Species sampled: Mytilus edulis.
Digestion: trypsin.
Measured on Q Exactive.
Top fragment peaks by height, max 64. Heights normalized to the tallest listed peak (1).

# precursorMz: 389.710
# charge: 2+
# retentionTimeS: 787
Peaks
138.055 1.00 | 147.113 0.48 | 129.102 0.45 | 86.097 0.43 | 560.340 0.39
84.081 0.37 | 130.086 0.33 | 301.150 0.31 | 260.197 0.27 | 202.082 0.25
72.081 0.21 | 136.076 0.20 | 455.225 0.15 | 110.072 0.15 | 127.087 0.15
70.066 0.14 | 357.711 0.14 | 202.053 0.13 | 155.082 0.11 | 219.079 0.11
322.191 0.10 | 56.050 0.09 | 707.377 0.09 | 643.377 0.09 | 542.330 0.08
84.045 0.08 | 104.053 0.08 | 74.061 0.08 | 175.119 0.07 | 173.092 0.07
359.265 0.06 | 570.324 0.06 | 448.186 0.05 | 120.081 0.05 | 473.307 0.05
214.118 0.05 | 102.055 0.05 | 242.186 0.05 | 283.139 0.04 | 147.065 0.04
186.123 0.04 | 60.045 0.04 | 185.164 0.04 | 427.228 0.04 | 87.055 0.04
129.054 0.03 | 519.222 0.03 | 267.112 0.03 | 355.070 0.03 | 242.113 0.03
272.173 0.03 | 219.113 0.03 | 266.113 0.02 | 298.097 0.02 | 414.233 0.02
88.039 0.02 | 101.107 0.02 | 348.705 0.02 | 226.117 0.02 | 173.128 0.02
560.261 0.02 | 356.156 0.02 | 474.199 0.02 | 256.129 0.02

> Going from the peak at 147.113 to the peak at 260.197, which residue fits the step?
The step is 113.084; leucine or isoleucine (L/I) has residue mass 113.084 and matches it.

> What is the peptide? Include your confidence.
AM(ox)SNVLK
Conf.: 0.99
Other possibilities: none close

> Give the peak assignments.
147.113 (y1), 129.102 (y1-H2O), 86.097 (immonium L/I), 560.340 (y5), 84.081 (immonium K-NH3), 130.086 (y1-NH3), 301.150 (internal-SNV), 260.197 (y2), 72.081 (immonium V), 455.225 (b5-CH4SO), 357.711 (precursor-CH4SO++), 155.082 (b2-CH4SO), 219.079 (b2), 707.377 (y6), 643.377 (y6-CH4SO), 542.330 (y5-H2O), 104.053 (immonium M), 359.265 (y3), 448.186 (internal-M(ox)SNV), 473.307 (y4), 242.186 (y2-H2O), 283.139 (internal-SNV-H2O), 60.045 (immonium S), 87.055 (immonium N), 519.222 (b5), 242.113 (b3-CH4SO), 414.233 (internal-SNVL), 101.107 (immonium K), 356.156 (b4-CH4SO)

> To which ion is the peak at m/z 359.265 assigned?
The signal at m/z 359.265 is annotated y3: the last 3 residues (VLK), charge 1+.

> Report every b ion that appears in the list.
b2 and b5.